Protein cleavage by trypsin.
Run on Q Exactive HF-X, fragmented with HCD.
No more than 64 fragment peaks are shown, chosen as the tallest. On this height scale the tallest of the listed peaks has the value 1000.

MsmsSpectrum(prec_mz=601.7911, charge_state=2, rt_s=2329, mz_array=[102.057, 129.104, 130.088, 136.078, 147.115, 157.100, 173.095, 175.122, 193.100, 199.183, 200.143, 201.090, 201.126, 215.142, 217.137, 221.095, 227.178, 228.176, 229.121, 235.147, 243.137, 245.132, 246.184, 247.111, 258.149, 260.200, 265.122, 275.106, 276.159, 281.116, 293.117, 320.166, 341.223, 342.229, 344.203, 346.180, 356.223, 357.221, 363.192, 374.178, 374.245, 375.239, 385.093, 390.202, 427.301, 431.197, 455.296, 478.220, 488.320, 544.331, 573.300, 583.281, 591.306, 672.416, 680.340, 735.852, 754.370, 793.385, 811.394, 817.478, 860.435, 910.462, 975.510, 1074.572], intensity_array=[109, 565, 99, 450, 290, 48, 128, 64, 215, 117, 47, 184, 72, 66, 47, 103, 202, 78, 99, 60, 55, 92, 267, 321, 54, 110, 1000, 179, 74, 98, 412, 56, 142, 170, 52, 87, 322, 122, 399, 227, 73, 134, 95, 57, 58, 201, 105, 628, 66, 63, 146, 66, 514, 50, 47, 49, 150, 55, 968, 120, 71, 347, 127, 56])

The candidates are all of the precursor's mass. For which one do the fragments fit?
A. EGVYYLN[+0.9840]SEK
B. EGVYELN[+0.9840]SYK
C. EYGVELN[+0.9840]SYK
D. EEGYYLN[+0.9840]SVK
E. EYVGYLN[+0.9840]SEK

EYVGYLN[+0.9840]SEK, option E.

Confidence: very strong
Fragment annotation:
| m/z | ion |
|---|---|
| 102.057 | a1 |
| 129.104 | y1-H2O |
| 130.088 | y1-NH3 |
| 136.078 | Imm-Y |
| 147.115 | y1 |
| 157.100 | internal VG |
| 193.100 | internal GY-CO |
| 201.126 | internal LN[+0.9840]-CO |
| 221.095 | internal GY |
| 229.121 | internal LN[+0.9840] |
| 258.149 | y2-H2O |
| 265.122 | a2 |
| 275.106 | b2-H2O |
| 276.159 | y2 |
| 293.117 | b2 |
| 320.166 | internal YVG |
| 363.192 | y3 |
| 374.178 | b3-H2O |
| 431.197 | b4-H2O |
| 478.220 | y4 |
| 573.300 | y5-H2O |
| 591.306 | y5 |
| 754.370 | y6 |
| 793.385 | y7-H2O |
| 811.394 | y7 |
| 910.462 | y8 |